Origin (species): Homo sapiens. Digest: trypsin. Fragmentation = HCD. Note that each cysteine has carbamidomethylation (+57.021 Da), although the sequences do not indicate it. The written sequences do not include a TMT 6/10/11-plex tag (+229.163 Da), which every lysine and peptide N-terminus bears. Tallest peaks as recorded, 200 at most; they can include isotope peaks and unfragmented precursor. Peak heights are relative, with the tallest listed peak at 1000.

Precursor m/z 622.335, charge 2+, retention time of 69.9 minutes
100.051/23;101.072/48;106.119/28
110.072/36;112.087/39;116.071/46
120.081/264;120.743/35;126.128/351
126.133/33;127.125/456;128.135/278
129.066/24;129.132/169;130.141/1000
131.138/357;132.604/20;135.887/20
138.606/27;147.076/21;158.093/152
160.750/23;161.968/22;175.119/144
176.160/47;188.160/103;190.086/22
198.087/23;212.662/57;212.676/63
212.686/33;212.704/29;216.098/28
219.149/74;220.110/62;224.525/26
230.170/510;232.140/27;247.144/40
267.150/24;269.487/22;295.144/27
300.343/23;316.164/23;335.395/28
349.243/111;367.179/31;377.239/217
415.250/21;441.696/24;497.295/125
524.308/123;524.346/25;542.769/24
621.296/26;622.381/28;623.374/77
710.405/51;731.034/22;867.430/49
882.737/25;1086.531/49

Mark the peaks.
y1 (175.119); y2 (232.140); y8 (867.430); b1 (377.239); b2 (524.308); b4 (710.405); y1-NH3 (158.093); a1 (349.243); immonium Q (101.072); immonium R-NH3 (112.087); immonium F (120.081); tag ion (230.170); tag reporter (126.128); tag reporter (126.133); tag reporter (127.125); tag reporter (128.135); tag reporter (129.132); tag reporter (130.141); tag reporter (131.138)

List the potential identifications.
FFVSSSQGR (high, 99%)

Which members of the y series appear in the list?
y1, y2 and y8.

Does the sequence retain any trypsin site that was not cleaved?
Zero.

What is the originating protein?
Basigin (BSG, P35613), residues 274 to 282.